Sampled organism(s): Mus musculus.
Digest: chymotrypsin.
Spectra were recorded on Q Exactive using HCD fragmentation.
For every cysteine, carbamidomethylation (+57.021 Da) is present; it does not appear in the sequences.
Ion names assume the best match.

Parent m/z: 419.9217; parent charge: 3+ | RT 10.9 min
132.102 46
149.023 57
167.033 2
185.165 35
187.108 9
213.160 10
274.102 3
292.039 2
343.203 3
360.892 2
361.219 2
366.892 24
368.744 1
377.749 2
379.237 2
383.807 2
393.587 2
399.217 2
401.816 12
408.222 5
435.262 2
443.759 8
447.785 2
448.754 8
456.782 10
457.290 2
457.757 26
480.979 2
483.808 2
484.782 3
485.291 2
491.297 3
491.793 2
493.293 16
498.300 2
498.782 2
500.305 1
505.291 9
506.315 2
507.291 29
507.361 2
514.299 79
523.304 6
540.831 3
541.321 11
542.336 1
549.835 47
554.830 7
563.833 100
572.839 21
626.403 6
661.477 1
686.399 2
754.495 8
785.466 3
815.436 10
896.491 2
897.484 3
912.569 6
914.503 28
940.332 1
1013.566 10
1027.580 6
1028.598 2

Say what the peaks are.
132.102 = y1 +L, 523.304 = y9²⁺, 572.839 = y10²⁺ +V, 213.160 = b2 +IV, 498.300 = b4 +ER, 626.403 = b5 +K, 754.495 = b6 +K, 377.749 = b6²⁺, 912.569 = b8 +SA, 456.782 = b8²⁺, 1027.580 = b9 +D, 514.299 = b9²⁺, 563.833 = b10²⁺ +V, 368.744 = b6-H2O²⁺, 447.785 = b8-H2O²⁺, 505.291 = b9-H2O²⁺, 554.830 = b10-H2O²⁺, 185.165 = a2, 274.102 = int. SAD

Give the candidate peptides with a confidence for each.
  IVERKKSADVL [99%]

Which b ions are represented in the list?
b2, b4, b5, b6, b8, b9 and b10.

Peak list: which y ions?
y1, y9 and y10.